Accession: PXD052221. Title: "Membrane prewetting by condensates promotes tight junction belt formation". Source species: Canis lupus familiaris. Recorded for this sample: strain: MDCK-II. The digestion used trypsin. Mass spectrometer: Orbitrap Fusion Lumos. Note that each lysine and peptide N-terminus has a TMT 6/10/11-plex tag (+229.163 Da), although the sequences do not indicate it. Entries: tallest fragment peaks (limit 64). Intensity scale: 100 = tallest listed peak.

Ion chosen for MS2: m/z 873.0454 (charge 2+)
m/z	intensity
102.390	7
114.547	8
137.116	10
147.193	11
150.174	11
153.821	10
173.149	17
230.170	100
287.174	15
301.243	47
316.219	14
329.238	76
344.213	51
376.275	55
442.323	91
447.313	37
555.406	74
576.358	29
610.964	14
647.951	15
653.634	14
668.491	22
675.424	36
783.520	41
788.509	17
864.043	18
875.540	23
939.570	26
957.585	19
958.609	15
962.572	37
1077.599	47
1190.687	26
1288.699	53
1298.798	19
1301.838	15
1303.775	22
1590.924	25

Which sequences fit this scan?
VLLLDSSIVEAK
Estimated confidence: 99%
Not ruled out: n/a

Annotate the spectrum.
230.170	whole tag
301.243	a_1
329.238	b_1
376.275	y_1
442.323	b_2
447.313	y_2
555.406	b_3
576.358	y_3
668.491	b_4
675.424	y_4
783.520	b_5
788.509	y_5
864.043	precursor-H2O++
875.540	y_6
939.570	b_7-H2O
957.585	b_7
962.572	y_7
1077.599	y_8
1190.687	y_9
1303.775	y_10

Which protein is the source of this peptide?
Sperm-associated antigen 1 (A0A8C0N4M4), residues 744 to 755 (not unique: other genes encoding it, 2).